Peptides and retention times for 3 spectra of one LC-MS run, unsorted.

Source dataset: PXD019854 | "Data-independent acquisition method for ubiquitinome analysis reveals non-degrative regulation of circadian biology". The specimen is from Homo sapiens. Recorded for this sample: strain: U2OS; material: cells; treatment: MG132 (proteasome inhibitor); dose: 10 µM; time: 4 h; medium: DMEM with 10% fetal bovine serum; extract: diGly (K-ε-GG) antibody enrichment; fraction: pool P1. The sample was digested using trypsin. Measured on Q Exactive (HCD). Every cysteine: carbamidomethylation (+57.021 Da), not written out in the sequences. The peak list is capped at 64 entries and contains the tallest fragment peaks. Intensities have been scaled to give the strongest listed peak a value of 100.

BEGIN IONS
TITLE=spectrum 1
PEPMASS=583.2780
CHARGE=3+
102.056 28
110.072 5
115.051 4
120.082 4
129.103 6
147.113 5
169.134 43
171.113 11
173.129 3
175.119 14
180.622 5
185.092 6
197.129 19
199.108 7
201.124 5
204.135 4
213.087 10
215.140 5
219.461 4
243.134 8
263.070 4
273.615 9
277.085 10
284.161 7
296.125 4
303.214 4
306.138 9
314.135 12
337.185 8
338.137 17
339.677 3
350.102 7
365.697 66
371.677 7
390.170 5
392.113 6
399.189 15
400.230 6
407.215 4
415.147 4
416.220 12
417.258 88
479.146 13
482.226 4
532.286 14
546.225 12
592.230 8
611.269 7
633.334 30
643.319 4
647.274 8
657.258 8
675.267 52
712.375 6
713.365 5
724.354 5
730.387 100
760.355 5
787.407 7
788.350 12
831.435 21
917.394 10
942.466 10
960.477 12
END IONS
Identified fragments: 730.387 = y5 | 417.258 = y2 | 365.697 = y5^2 | 675.267 = b6 | 169.134 = a2 | 633.334 = y4 | 102.056 = immonium E | 831.435 = y6 | 197.129 = b2 | 399.189 = b4 | 175.119 = y1 | 532.286 = y3 | 479.146 = internal SDM[+15.9949]E | 546.225 = b5 | 788.350 = b7 | 314.135 = internal PTD | 416.220 = y6^2 | 960.477 = y7 | 171.113 = internal TP-CO | 277.085 = internal M[+15.9949]E | 942.466 = y7-H2O | 917.394 = b8 | 657.258 = b6-H2O | 243.134 = internal EL | 647.274 = a6 | 350.102 = internal SDM[+15.9949] | 199.108 = internal TP | 611.269 = b6-CH4SO | 284.161 = b3 | 400.230 = y2-NH3 | 392.113 = internal DM[+15.9949]E | 712.375 = y5-H2O | 724.354 = b7-CH4SO | 713.365 = y5-NH3 | 390.170 = internal M[+15.9949]EL | 760.355 = a7 | 215.140 = internal EL-CO | 407.215 = y6-H2O^2 | 263.070 = internal DM[+15.9949] | 482.226 = b5-CH4SO | 296.125 = internal PTD-H2O
Candidates, best first:
- PVSDM[+15.9949]ELETPTDK[+114.0429]R [0.99]
Elution time: 32.9 minutes

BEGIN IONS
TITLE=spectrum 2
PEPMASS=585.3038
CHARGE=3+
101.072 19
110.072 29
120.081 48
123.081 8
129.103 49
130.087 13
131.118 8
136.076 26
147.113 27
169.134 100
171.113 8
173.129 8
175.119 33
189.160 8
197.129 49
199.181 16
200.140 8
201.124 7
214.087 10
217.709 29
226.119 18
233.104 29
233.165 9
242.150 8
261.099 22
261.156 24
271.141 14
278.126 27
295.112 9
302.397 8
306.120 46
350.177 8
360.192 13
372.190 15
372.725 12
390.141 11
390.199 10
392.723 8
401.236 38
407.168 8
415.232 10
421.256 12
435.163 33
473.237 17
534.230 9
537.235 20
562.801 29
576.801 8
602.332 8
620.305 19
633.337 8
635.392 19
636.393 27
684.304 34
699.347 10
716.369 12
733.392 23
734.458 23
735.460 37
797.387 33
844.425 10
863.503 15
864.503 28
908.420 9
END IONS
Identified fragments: 169.134 = a2 | 197.129 = b2 | 129.103 = y1-H2O | 120.081 = immonium F | 684.304 = y5 | 797.387 = y6 | 147.113 = y1 | 136.076 = immonium Y | 261.156 = y2 | 733.392 = y6-CH4SO | 537.235 = y4 | 620.305 = y5-CH4SO | 101.072 = immonium Q | 473.237 = y4-CH4SO | 372.190 = y3-H2O | 130.087 = y1-NH3 | 360.192 = b3 | 716.369 = b5 | 699.347 = b5-NH3 | 415.232 = b6^2 | 390.199 = y3 | 908.420 = y7-NH3 | 602.332 = b4 | 633.337 = internal YK[+114.0429]NL | 350.177 = b5-NH3^2
Candidates, best first:
- PVYK[+114.0429]NLQLFM[+15.9949]ENK [0.99]
Elution time: 65.6 minutes

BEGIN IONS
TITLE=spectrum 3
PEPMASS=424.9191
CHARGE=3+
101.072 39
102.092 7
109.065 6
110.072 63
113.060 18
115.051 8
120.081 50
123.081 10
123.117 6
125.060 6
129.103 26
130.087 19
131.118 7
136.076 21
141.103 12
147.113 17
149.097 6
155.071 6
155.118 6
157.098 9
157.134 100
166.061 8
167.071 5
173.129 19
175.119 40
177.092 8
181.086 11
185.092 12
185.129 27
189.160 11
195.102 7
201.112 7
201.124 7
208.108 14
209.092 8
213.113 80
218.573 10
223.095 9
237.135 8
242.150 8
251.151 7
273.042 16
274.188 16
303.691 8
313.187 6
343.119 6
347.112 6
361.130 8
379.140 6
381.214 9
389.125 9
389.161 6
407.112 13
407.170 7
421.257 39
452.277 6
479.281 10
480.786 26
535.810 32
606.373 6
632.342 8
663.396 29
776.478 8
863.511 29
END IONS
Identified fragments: 157.134 = a2 | 120.081 = immonium F | 175.119 = y1 | 421.257 = y3 | 101.072 = immonium Q | 535.810 = y8-H2O^2 | 863.511 = y6 | 663.396 = y4 | 185.129 = b2 | 480.786 = y7^2 | 274.188 = y2 | 776.478 = y5 | 313.187 = b3
Candidates, best first:
- ALQPSIK[+114.0429]FVR [0.99]
Elution time: 59.7 minutes